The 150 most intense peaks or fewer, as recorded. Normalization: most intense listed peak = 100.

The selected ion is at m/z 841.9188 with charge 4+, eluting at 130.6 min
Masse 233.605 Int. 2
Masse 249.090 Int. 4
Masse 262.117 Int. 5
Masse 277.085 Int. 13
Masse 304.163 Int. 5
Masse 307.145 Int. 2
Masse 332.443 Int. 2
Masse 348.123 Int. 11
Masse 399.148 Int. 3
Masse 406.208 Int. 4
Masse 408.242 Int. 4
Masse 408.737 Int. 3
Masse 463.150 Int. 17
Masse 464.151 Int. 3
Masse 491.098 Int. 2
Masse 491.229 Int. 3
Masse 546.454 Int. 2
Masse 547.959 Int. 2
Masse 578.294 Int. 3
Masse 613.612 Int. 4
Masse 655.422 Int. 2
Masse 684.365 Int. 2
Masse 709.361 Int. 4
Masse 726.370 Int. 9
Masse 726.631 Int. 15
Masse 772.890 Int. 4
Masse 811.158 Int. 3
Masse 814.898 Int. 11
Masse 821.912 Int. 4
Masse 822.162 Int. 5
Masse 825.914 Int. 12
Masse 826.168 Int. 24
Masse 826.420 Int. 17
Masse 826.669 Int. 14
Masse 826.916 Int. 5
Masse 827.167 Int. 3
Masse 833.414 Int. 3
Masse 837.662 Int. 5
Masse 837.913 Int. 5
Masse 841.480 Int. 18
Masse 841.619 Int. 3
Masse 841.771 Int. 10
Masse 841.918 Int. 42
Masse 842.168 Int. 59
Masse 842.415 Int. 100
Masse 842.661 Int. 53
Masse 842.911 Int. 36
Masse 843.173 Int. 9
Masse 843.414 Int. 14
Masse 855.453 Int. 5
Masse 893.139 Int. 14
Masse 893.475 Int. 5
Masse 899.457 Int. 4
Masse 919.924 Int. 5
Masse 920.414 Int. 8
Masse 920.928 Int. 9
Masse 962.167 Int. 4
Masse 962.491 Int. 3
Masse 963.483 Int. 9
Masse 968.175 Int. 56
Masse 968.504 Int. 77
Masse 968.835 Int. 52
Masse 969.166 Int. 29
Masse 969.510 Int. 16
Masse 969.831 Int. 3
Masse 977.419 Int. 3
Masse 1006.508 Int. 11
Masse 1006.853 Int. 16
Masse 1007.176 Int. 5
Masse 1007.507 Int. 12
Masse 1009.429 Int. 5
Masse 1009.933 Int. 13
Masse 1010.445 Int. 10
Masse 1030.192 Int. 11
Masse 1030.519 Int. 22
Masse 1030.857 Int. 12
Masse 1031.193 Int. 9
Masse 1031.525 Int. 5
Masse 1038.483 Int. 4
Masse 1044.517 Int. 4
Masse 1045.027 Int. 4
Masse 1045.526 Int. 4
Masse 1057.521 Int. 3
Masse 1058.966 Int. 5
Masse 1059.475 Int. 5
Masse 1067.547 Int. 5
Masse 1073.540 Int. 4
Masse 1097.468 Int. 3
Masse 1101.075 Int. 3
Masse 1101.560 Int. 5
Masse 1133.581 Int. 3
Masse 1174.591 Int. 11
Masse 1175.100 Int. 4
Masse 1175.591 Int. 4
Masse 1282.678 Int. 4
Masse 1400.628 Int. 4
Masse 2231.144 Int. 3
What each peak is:
  304.16 y2+ +ER
  408.24 y6++
  709.36 y11++
  1044.52 y16++
  1101.08 y17++ +L
  1174.59 y18++ +F
  968.18 y23+++
  1006.51 y24+++ +D
  1030.19 y25+++ +A
  772.89 y25++++
  277.09 b2+ +M[Oxidation]E
  348.12 b3+ +A
  463.15 b4+ +D
  833.41 y13-H2O++
  399.15 b4-CH4SO+
  249.09 a2+
  825.91 p-CH4SO++++
  837.66 p-NH3++++
  841.92 p++++
  464.15 b4+ 13C
  826.17 p-CH4SO++++ 13C
  826.42 p-CH4SO++++ 13C2
  826.67 p-CH4SO++++ 13C3
  837.91 p-NH3++++ 13C
  842.17 p++++ 13C
  842.42 p++++ 13C2
  842.66 p++++ 13C3
  968.50 y23+++ 13C
  968.84 y23+++ 13C2
  969.17 y23+++ 13C3
  1030.52 y25+++ 13C
  1030.86 y25+++ 13C2
  1031.19 y25+++ 13C3
  1045.03 y16++ 13C
  1045.53 y16++ 13C2
  1175.10 y18++ 13C
Peptide: M[Oxidation]EADPELSKFLYQLHETEKEDLIREER (prob. 90%)
Modifications: oxidation on M1 | Theoretical neutral mass: 3363.6293 Da | Mass error: +5.0 ppm | Matched intensity: 65% | Backbone bonds with an ion: 9 of 26 | From protein: U5 small nuclear ribonucleoprotein 200 kDa helicase (SNRNP200, O75643) | Position in protein: 350-376 | Precursor neutral mass: 3363.646 Da

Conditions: The sample derives from Homo sapiens. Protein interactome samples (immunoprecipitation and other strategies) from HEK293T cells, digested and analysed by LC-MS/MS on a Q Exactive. Sample conditions: strain: HEK293T; material: cells. Protein cleavage by trypsin. Fragmentation technique: HCD.